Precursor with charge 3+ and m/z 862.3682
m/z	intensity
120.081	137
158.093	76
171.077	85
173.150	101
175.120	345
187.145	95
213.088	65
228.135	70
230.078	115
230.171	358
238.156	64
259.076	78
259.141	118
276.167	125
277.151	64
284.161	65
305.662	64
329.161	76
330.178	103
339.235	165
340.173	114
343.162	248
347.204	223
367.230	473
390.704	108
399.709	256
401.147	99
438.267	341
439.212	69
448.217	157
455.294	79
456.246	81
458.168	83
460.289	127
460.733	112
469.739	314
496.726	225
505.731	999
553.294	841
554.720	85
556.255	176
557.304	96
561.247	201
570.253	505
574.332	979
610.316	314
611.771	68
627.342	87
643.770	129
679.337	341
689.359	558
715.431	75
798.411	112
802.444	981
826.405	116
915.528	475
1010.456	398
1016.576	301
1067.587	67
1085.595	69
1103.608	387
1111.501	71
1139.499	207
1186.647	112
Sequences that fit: {"(tmt)-HADGS(ph)FS(ph)DEM(ox)STILDNLATR": "secure, 98%"}
PTMs: a TMT 6/10/11-plex tag on the N-terminus, phosphorylation on S5, phosphorylation on S7 and oxidation on M10; Cleavages seen: 14 of 19; Protein's organism: Mus musculus
Matched peaks:
  120.081 F immonium
  158.093 y1-NH3+
  175.120 y1+
  228.135 internal-NL
  230.078 internal-DN
  230.171 intact tag
  259.141 y2-NH3+
  276.167 y2+
  277.151 b3++
  305.662 b4++
  330.178 y3-NH3+
  339.235 a1+
  340.173 b5-H3PO4++
  343.162 internal-LDN
  347.204 y3+
  367.230 b1+
  438.267 b2+
  456.246 internal-ILDN
  460.289 y4+
  553.294 b3+
  554.720 b8-H3PO4++
  557.304 y5-NH3+
  574.332 y5+
  610.316 b4+
  679.337 b5-H3PO4+
  689.359 y6+
  802.444 y7+
  826.405 b6-H3PO4+
  915.528 y8+
  1016.576 y9+
  1085.595 y10-H2O+
  1103.608 y10+
  1186.647 y11-CH4SO+

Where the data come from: Source organism: Mus musculus. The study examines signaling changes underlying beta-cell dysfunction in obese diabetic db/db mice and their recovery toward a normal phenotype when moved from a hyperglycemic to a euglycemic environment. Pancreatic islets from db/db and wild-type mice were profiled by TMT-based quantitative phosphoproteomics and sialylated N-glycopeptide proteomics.